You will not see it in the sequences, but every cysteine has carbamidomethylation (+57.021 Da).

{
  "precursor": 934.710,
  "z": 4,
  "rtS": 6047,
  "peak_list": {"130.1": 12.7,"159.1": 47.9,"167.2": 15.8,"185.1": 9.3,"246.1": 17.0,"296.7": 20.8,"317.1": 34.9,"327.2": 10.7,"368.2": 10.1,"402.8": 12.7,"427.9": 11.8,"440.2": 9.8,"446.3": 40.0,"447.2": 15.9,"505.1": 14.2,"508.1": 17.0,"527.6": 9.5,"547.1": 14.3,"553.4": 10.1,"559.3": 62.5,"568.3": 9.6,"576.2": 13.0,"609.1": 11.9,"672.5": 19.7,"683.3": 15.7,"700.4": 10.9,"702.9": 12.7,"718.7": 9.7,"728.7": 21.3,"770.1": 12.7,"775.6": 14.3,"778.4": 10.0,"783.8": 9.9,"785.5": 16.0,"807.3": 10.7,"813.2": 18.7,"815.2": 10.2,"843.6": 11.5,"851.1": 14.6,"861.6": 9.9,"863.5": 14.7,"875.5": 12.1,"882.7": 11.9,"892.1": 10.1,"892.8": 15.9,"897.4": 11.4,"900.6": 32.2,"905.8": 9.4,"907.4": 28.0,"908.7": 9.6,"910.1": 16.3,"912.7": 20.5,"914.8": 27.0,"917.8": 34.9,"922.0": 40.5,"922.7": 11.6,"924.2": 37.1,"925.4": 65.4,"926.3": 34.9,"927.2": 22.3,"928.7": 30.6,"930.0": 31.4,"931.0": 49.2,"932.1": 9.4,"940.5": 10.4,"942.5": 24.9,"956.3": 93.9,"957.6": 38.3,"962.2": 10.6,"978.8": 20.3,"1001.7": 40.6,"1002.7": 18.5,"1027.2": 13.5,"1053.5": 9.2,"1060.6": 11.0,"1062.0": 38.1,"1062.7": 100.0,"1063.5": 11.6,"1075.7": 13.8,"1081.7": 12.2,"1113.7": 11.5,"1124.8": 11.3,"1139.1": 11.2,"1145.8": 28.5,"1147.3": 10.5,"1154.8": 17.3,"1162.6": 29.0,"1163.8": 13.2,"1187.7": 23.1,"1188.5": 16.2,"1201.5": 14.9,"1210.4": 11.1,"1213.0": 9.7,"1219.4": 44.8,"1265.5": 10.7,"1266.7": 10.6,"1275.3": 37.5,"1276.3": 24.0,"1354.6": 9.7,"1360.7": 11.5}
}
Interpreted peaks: 159.1 -> immonium W, 246.1 -> y(2), 317.1 -> y(3), 368.2 -> b(3)-17, 446.3 -> y(4), 447.2 -> y(4) iso1, 559.3 -> y(5), 672.5 -> y(6), 785.5 -> y(7), 900.6 -> y(8), 956.3 -> b(17)^2, 1001.7 -> y(9), 1002.7 -> y(9) iso1, 1062.0 -> b(19)^2, 1113.7 -> b(10), 1187.7 -> y(10), 1188.5 -> y(10) iso1, 1275.3 -> b(23)^2
Leading candidate: VREIVNESADFATHDPEPDPSELWTDILLEARA, strong, 90%
Modified residues: none | Molecular formula: C164H251N43O57 | Calculated mass: 3734.8064 Da | Matched intensity: 28% | Backbone bonds with an ion: 12 of 32 | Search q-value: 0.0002 | Species: Methylorubrum extorquens | Measured neutral mass: 3734.811 Da

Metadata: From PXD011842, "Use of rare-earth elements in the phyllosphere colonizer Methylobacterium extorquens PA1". Taxon: Methylorubrum extorquens PA1. Sample details: strain: PA1; material: bacterial cells; setting: in planta (Arabidopsis thaliana phyllosphere). For digestion, trypsin was used. Spectra were recorded on Orbitrap Fusion using HCD fragmentation. Fragment m/z values are accurate only to about 0.5.